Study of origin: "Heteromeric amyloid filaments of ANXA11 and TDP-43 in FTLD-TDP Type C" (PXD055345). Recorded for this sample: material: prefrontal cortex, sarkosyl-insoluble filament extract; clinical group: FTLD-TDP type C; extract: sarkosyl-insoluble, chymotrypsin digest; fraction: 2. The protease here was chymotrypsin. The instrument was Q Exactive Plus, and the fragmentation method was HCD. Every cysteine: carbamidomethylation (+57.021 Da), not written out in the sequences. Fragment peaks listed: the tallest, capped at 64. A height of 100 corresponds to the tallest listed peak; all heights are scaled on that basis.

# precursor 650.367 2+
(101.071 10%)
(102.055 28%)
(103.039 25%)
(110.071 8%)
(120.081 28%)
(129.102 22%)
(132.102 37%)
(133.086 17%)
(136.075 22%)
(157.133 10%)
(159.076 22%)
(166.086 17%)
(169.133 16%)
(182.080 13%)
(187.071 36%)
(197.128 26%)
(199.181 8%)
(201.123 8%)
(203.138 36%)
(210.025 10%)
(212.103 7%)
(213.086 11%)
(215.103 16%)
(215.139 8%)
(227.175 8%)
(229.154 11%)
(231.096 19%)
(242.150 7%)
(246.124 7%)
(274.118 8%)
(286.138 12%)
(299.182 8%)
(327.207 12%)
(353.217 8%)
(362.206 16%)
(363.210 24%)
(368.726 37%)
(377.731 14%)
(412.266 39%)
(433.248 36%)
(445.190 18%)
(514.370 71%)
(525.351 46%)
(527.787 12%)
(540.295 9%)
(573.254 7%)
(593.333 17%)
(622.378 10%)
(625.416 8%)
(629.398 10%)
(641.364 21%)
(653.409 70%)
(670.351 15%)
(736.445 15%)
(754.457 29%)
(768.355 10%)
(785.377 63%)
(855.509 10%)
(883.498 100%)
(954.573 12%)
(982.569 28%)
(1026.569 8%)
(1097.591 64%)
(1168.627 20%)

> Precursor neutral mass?
Result 1298.719 Da; calc: (m/z − 1.00728) × 2.

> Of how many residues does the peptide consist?
It has 12 residues.

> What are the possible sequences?
RAAILQTEVDAL
Conf.: confident
Also possible: none in contention

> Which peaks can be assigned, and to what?
132.102 y1
203.138 y2
299.182 b3
412.266 b4
525.351 b5
653.409 b6
327.207 b6²⁺
754.457 b7
377.731 b7²⁺
883.498 b8
982.569 b9
1097.591 b10
1168.627 b11
736.445 b7-H2O
368.726 b7-H2O²⁺
433.248 b8-H2O²⁺
540.295 b10-H2O²⁺
625.416 a6
855.509 a8
954.573 a9
641.364 p-H2O²⁺
159.076 internal DA-CO
187.071 internal DA
199.181 internal IL-CO
213.086 internal TE-H2O
215.103 internal VD
227.175 internal IL
231.096 internal TE
242.150 internal LQ
286.138 internal VDA
445.190 internal TEVD
101.071 imm(Q)
102.055 imm(E)

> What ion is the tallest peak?
Peak m/z 883.498 -> b8: the first 8 residues (RAAILQTE), charge 1+.

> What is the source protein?
ERC protein 2 (ERC2, O15083), residues 484 to 495 (not unique: other genes encoding it, 1).